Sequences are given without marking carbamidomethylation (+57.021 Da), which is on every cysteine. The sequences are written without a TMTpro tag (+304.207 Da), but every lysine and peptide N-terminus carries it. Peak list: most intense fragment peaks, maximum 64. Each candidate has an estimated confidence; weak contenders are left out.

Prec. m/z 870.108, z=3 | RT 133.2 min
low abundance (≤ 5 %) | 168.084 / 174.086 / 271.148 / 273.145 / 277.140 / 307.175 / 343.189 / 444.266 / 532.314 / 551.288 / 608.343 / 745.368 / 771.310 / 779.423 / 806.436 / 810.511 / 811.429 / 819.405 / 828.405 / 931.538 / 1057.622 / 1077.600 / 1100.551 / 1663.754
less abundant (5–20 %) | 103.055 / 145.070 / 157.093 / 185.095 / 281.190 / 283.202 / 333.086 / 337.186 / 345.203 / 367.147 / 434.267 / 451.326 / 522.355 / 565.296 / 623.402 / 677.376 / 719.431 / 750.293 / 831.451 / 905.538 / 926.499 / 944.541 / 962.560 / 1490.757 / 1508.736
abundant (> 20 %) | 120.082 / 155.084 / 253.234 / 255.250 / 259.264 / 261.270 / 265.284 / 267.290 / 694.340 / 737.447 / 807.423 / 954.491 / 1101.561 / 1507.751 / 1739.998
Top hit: EMELFFPSSGGCGPANTAK (confidence 0.99)
Modifications: only the fixed ones
Chemical formula: C102[13C]14H180N24[15N]4O35S2
Calculated mass: 2607.2958 Da
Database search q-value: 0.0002
Precursor neutral mass: 2607.302 Da
Fragment assignments: 522.355 y(2); 623.402 y(3); 737.447 y(4); 905.538 y(6); 962.560 y(7); 1507.751 y(13); 565.296 b(2); 694.340 b(3); 807.423 b(4); 954.491 b(5); 1101.561 b(6); 719.431 y(4)-18; 444.266 y(6)-18(2+); 944.541 y(7)-18; 745.368 y(13)-18(2+); 819.405 y(14)-17(2+); 926.499 a(5); 120.082 immonium F

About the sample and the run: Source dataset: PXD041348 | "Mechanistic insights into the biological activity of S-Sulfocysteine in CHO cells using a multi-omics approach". The sample material stems from Cricetulus griseus. Conditions of this sample: run type: fraction series; strain: CHO-K1 GS; material: cells; extract: tryptic peptides, high pH reversed-phase fraction; fraction: fraction 3. Digested with trypsin. What were the spectra measured on? timsTOF Pro.